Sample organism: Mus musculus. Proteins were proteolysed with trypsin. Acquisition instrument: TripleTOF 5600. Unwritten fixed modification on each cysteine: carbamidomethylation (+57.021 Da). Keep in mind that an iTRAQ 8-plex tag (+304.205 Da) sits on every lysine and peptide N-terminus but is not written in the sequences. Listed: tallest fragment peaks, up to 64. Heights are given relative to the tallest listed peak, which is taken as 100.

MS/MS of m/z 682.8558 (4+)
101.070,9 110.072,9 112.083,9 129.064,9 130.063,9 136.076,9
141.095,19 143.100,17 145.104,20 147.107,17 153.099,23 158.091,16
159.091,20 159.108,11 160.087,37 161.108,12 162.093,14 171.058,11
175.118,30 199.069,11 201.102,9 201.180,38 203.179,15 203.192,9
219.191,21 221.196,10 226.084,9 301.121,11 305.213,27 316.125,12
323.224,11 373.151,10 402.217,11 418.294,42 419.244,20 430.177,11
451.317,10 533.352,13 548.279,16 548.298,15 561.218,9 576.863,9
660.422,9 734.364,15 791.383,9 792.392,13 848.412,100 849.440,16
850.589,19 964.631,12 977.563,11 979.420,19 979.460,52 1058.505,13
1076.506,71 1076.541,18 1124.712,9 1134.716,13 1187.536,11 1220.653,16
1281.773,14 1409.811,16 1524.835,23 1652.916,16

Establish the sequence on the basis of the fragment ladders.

With m/z 682.8558 and charge 4+, the precursor has a neutral mass of 2727.394 Da.

In the y series, reading runs from the C-terminus and begins at water plus a proton (19.018):
y1 175.118: +156.100 = R
y3 419.244: +244.126 = a gap consistent with F + P, or L/I + M
y4 548.279: +129.035 = E
y5 734.364: +186.085 = W
y6 791.383: +57.019 = G
y7 848.412: +57.029 = G
y8 979.460: +131.048 = M
y9 1076.506: +97.046 = P
Delta mass, final y ion to intact peptide (MH+): 1651.90 = a gap that this step does not resolve

b ladder, starting at 1.007 for a proton, read from the N-terminus:
b1 418.294: +417.287 = L/I with the terminal +304.21
b2 850.589: +432.295 = K(+304.21)
b3 964.631: +114.042 = N
b 1409.811: +445.180 = a gap that this step does not resolve
b 1524.835: +115.024 = D

From b 1524.835, y 1076.506 and the neutral mass: 128.07 = Q

From these steps alone: LKN(445.180 Da)DQPMGGWE(244.126 Da)R. Each L may be isoleucine.

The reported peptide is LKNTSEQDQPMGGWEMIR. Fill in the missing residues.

- TSEQ: calculated 445.181, observed 445.180
- MI: calculated 244.125, observed 244.126
Whole peptide: calculated 2727.393 Da, measured 2727.394.

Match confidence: 99%
Explained peaks: 848.412 y7, 1076.506 y9, 979.460 y8, 418.294 b1, 175.118 y1, 305.213 intact tag, 1524.835 b8, 159.091 W immonium, 419.244 y3, 850.589 b2, 1409.811 b7, 1652.916 b9, 548.279 y4, 158.091 y1-NH3, 734.364 y5, 1281.773 b6, 533.352 b4++, 1058.505 y9-H2O, 1134.716 b5-H2O, 964.631 b3, 1187.536 y10-NH3, 402.217 y3-NH3, 373.151 internal-GWE, 101.070 Q immonium, 576.863 b5++, 791.383 y6